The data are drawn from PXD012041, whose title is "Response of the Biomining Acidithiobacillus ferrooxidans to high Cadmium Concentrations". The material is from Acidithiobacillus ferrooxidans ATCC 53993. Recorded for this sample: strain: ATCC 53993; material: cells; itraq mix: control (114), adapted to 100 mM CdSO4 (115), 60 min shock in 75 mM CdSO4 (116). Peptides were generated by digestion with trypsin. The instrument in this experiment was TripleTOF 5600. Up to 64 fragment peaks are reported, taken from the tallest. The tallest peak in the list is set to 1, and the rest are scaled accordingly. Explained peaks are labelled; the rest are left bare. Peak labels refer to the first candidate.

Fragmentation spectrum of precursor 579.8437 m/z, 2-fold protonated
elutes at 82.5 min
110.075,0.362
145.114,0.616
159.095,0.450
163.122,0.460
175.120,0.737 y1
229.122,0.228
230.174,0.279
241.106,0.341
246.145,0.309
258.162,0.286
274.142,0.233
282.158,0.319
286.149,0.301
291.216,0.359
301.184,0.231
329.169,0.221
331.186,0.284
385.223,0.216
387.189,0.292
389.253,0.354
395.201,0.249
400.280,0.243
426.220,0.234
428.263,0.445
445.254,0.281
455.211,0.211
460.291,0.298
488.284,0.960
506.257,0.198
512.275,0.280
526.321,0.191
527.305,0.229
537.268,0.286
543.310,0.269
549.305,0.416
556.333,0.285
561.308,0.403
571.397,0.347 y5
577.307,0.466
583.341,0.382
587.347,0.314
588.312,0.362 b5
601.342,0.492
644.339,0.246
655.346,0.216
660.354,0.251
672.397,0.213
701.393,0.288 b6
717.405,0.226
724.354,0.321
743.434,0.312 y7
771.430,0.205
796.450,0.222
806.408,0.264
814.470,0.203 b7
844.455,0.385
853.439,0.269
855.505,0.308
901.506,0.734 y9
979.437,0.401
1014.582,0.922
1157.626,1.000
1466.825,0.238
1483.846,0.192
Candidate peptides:
* [iTRAQ4plex]-IGTGDIIAVR - fairly high
Formula: C48[13C]3H91N14[15N]O15 | Theoretical neutral mass: 1157.6890 Da | Intensity explained: 13% | Cleavages seen: 6 of 9 | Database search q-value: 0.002 | Measured neutral mass: 1157.673 Da